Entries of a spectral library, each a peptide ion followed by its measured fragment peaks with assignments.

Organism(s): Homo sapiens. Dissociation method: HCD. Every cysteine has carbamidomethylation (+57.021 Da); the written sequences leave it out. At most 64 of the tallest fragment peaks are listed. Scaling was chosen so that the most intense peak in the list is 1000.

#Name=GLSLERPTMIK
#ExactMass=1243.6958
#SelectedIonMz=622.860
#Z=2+
        mass    intensity   Annotation
     129.104          468       y1-H2O
     130.088          548       y1-NH3
     136.077          259
     143.119          770           a2
     147.114          620           y1
     171.115          273           b2
     173.130          111 internal LS-CO
     174.093           56
     175.120          116
     181.135           60
     201.125           80  internal LS
     219.115          523
     240.136          160       b3-H2O
     242.189           76       y2-H2O
     258.147          241           b3
     260.200          287           y2
     267.119          238
     330.152           59 internal PTM
     391.240           81           y3
     405.212           86
     406.216          196
     410.141           94
     446.259           56
     462.267           60
     486.272           91 internal SLER
     493.265           63         b9++
     494.794           57
     537.806          232         y9++
     576.316          172
     589.344          141           y5
     613.857           73 precursor-H2O++
     614.363          103 precursor-H2O++ M+1
     656.378          276           b6
     684.374           72
     701.400           89
     728.402           71
     745.449          182           y6
     746.439           67
     762.397          113
     787.422          112
     815.418          194
     826.486           86           a8
     833.435          102
     834.439          125
     836.472          104       b8-H2O
     854.483          245           b8
     857.464          122       y7-NH3
     874.491          234           y7
     900.509          117
     913.500           74
     928.499          154
     941.499          226
     946.512          169
     948.467          170
     949.469          222
     957.530          526           a9
     985.523         1000           b9
     987.558          271
     988.574          124
    1056.602           82       y9-H2O
    1057.587           78       y9-NH3
    1070.613          765          a10
    1074.609          651           y9
    1098.609          455          b10
END
P(correct): 99%

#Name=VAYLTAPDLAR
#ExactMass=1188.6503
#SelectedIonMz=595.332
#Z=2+
        mass    intensity   Annotation
     110.072          100
     120.081           70
     129.102          150
     130.086           39
     136.076          678   Y immonium
     143.118          124           a2
     147.113           66
     159.092           41
     171.113          166           b2
     173.128           45
     175.119          149           y1
     185.165          139
     199.180           43
     201.123           40
     207.113           44 internal AY-CO
     212.103           78
     213.160          124
     215.139          105  internal LT
     235.107           83  internal AY
     243.133           59
     249.160          205
     261.155           45
     277.155           99     y5-H2O++
     284.008          112
     289.155          117
     315.202           64
     331.197          112
     334.176          267           b3
     341.185           45
     355.070           42
     357.068           44
     358.209          263
     359.242          154           y3
     360.190           53
     362.182           43
     380.194           81
     385.256           69
     431.229           56
     454.973           94
     465.954           39
     474.787           77
     501.774           38
     566.422           39
     571.320          501           y5
     589.311           40
     591.361           51
     607.319           38
     642.356          365           y6
     702.386           69
     720.409           64
     743.403         1000           y7
     751.363           68
     758.393           42
     800.498           93
     807.434           44
     816.461           42
     833.488           55
     856.488          318           y8
     864.446           82
     878.471           43
     949.512           99
     977.532          105
    1019.552          173           y9
    1090.587           53          y10
END
P(correct): 99%